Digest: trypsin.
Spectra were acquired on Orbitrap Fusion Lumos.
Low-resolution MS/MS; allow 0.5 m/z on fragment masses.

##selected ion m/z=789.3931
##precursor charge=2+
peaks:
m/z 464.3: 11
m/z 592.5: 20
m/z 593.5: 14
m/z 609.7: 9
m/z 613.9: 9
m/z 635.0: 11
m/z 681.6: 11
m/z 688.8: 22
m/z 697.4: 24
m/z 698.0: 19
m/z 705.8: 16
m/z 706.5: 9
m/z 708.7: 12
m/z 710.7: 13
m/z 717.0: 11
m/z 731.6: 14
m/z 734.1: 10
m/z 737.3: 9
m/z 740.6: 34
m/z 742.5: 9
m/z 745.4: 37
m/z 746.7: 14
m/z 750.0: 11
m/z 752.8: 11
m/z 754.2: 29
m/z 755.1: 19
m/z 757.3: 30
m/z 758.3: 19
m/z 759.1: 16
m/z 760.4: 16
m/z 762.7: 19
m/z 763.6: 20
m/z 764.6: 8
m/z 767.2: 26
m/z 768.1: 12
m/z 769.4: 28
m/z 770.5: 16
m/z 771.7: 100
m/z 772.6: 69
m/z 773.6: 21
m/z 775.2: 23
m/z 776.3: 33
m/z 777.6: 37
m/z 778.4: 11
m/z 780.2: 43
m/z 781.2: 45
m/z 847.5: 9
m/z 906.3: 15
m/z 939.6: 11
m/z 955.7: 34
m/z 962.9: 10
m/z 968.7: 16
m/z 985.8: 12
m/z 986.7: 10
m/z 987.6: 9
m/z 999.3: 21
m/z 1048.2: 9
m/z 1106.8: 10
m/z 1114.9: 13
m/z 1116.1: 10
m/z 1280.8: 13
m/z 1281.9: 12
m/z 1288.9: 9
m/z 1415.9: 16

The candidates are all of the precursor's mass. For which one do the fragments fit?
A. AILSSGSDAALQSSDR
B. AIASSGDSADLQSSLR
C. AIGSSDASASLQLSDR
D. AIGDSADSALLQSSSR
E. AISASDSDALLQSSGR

It is A, AILSSGSDAALQSSDR. The counts of b and y ions that match are 14 for A, 4 for B, 6 for C, 3 for D and 3 for E.

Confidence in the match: almost certain, 99%
Marked peaks: y(4) (464.3), y(7) +ALQ (776.3), y(8) +A (847.5), y(14)²⁺ (697.4), precursor-H2O²⁺ (780.2), precursor-NH3²⁺ (781.2)